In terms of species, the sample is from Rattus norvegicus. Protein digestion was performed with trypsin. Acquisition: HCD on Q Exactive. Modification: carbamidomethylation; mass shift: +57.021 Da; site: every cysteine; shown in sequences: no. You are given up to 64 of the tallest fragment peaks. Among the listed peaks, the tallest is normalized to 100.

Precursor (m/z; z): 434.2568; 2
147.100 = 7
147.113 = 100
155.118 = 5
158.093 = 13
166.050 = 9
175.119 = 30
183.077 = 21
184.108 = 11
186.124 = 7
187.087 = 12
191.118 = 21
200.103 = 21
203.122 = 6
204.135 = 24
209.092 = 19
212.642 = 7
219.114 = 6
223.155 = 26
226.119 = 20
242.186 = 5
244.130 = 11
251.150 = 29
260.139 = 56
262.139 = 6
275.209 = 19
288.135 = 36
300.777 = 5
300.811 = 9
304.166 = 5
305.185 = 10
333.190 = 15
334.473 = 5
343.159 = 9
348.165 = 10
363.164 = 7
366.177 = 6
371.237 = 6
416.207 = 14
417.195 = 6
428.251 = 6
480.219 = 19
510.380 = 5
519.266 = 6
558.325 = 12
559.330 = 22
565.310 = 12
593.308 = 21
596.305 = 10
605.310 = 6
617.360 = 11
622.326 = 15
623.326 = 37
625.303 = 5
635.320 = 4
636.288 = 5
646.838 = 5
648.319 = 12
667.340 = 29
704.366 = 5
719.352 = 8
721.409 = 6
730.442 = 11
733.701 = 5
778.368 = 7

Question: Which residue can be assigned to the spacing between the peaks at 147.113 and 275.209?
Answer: That is a gap of 128.096, so it matches lysine (K) (residue mass 128.095).

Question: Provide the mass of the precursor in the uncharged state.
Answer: 866.499 Da, where the mass equals 2 times (m/z − 1.00728).

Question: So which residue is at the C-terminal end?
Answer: K, that is, lysine.

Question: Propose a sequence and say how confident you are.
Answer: HLNDLKK, strong, 95%

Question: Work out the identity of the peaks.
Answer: 147.113 (y1), 223.155 (a2), 251.150 (b2), 275.209 (y2), 343.159 (int LND), 348.165 (b3-NH3), 480.219 (b4), 565.310 (a5), 593.308 (b5), 617.360 (y5), 704.366 (b6-NH3), 721.409 (b6), 730.442 (y6)

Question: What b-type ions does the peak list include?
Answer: b2, b4, b5 and b6.

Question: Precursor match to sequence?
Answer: m/z calculated: 434.2560. Resulting error: +1.9 ppm.